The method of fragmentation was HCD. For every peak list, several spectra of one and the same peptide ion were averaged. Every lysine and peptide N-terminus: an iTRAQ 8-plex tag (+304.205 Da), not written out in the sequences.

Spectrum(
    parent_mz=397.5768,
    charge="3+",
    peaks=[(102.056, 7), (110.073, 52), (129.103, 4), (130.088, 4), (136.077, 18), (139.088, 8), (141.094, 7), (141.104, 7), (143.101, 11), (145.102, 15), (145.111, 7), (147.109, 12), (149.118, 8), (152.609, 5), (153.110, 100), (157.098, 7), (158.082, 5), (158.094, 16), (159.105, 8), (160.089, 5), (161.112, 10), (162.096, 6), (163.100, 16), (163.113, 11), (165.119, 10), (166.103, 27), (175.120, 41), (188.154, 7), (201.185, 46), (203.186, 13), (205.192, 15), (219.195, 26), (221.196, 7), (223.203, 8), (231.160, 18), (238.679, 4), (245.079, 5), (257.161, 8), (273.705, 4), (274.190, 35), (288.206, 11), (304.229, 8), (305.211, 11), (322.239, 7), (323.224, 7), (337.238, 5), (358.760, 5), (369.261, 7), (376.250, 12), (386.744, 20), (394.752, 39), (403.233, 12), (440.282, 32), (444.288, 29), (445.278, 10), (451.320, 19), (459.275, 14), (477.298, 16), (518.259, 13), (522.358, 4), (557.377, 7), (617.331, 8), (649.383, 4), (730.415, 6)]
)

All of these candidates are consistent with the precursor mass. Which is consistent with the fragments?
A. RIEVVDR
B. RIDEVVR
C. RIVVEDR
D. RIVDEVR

The answer is RIVDEVR, option D. The number of matched b and y ions is 4 for A, 6 for B, 6 for C and 10 for D.

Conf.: 99%
Peak identities: y(1) (175.12) | b(4)++ (394.75) | y(2) (274.19) | b(1)++ (231.16) | y(1)-NH3 (158.09) | b(5)++ (459.28) | y(4) (518.26) | y(3) (403.23) | tag ion (305.21) | y(5) (617.33) | y(2)-NH3 (257.16) | imm(E) (102.06) | b(2)-NH3 (557.38) | y(6) (730.42) | b(3)++ (337.24)